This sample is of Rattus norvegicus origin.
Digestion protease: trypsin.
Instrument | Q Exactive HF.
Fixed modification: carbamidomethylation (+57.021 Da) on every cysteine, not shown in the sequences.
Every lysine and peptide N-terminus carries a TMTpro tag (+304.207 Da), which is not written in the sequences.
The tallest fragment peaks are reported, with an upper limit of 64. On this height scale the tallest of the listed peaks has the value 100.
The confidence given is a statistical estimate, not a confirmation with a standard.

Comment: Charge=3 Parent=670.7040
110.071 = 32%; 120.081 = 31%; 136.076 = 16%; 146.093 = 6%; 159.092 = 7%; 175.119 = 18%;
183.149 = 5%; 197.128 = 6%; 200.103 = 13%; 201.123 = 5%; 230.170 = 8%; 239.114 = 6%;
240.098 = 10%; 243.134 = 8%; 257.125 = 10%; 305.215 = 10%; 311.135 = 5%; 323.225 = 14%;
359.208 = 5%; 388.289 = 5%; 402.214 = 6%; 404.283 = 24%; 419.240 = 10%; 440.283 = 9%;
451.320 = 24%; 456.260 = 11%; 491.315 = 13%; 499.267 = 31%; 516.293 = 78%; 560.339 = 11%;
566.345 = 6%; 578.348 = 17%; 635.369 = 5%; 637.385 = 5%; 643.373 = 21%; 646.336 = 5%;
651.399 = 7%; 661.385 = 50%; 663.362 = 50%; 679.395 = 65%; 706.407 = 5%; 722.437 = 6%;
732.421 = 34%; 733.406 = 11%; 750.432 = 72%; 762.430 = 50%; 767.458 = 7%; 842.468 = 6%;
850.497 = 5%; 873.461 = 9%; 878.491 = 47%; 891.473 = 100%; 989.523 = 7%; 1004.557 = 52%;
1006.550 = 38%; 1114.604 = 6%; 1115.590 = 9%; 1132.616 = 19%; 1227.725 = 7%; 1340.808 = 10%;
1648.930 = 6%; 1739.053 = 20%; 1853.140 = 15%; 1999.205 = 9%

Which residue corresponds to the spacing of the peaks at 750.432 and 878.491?
Measured gap 128.059 versus residue mass 128.059: a match to glutamine (Q).

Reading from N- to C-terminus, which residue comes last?
It is arginine (R).

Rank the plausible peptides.
#1 VSSTAQQIEVFPPFR [99%]

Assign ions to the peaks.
{"immonium F": 120.08, "y1": 175.12, "int. AQ": 200.10, "int. IE": 243.13, "int. QQ": 257.13, "tag ion": 305.22, "y3-NH3": 402.21, "b1": 404.28, "y3": 419.24, "b2": 491.32, "y4-NH3": 499.27, "y4": 516.29, "b3-H2O": 560.34, "b3": 578.35, "y5-NH3": 646.34, "a4": 651.40, "b4-H2O": 661.39, "y5": 663.36, "b4": 679.40, "a5": 722.44, "b5-H2O": 732.42, "b5": 750.43, "y6": 762.43, "a6": 850.50, "y7-H2O": 873.46, "b6": 878.49, "y7": 891.47, "b7-NH3": 989.52, "y8": 1004.56, "b7": 1006.55, "y9-H2O": 1114.60, "y9-NH3": 1115.59, "y9": 1132.62}

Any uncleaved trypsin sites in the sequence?
Zero.

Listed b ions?
b1, b2, b3, b4, b5, b6 and b7.

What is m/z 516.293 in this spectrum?
m/z 516.293 is y4: the last 4 residues (PPFR), charge 1+.